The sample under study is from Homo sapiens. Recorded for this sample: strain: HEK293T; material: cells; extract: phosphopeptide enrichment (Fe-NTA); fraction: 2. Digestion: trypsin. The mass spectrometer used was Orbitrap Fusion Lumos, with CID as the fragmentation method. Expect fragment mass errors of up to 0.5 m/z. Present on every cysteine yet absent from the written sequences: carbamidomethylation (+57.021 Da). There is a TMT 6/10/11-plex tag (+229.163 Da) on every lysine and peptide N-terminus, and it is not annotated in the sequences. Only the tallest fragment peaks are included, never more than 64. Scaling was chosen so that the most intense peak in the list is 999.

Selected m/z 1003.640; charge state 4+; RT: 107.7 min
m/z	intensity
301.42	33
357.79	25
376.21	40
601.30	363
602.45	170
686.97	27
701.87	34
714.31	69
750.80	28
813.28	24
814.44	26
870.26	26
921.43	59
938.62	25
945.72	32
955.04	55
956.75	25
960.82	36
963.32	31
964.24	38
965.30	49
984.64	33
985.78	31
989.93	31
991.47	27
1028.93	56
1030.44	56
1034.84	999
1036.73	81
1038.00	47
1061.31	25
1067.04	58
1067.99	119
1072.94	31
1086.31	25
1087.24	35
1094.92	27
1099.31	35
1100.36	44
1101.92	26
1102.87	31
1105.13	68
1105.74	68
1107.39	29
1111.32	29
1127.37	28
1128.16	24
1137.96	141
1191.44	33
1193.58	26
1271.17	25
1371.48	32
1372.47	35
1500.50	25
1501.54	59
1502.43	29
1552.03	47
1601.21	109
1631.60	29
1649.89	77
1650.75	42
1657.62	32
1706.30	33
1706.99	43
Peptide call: EVEEDS[Phospho]EDEEMS[Phospho]EDEEDDS[Phospho]SGEEVVIPQK
Reliability: uncertain
Not ruled out: EVEEDS[Phospho]EDEEMS[Phospho]EDEEDDSS[Phospho]GEEVVIPQK [uncertain]
The fragments leave the site open.
Neutral mass: 4010.531 Da
Fragment annotation (first sequence):
  357.79 y4²⁺
  376.21 y1
  601.30 y3
  602.45 y3 13C
  714.31 y4
  1086.31 b15²⁺
  1101.92 b16-H3PO4²⁺
  1107.39 y17²⁺
  1127.37 b7
  1371.48 b9
  1372.47 b21-H3PO4²⁺
  1500.50 b10
  1501.54 b23-H3PO4²⁺
  1631.60 b11